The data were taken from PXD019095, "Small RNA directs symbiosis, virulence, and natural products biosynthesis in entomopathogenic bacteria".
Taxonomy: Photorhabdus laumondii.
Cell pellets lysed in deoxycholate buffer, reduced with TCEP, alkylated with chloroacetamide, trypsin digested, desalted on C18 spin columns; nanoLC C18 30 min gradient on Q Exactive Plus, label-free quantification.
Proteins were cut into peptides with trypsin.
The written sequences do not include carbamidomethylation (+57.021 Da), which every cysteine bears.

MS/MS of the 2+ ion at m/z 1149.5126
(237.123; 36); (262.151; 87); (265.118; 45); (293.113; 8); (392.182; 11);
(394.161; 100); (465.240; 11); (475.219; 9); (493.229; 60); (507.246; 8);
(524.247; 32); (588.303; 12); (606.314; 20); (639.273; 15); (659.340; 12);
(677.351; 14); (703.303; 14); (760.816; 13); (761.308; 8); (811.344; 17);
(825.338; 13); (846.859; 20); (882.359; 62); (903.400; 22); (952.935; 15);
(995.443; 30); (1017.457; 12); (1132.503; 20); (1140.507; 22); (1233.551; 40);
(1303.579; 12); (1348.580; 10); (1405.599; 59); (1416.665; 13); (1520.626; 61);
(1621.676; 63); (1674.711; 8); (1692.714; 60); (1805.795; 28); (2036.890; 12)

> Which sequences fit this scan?
#1 TYEVLATN(+0.98)GDTHLGGEDFDSR 99%

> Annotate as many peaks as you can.
a(2) 237.123
y(2) 262.151
b(2) 265.118
YE internal 293.113
YEV internal 392.182
b(3) 394.161
a(4) 465.240
b(4)-18 475.219
b(4) 493.229
y(4) 524.247
b(5)-18 588.303
b(5) 606.314
y(5) 639.273
b(6)-18 659.340
b(6) 677.351
y(13)^2 703.303
y(14)^2 760.816
y(14)^2 13C 761.308
y(15)^2 811.344
y(7) 825.338
y(16)^2 846.859
y(8) 882.359
y(17)^2 903.400
y(18)^2 952.935
y(9) 995.443
y(19)^2 1017.457
y(10) 1132.503
precursor-18^2 1140.507
y(11) 1233.551
b(12) 1303.579
y(12) 1348.580
y(13) 1405.599
b(13) 1416.665
y(14) 1520.626
y(15) 1621.676
y(16)-18 1674.711
y(16) 1692.714
y(17) 1805.795
b(19) 2036.890

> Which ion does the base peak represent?
The peak at m/z 394.161 is assigned to b(3), which represents the first 3 residues (TYE), charge 1+.

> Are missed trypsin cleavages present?
The peptide contains none.

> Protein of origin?
Chaperone protein DnaK (dnaK, Q7N8Y4), residues 215 to 235.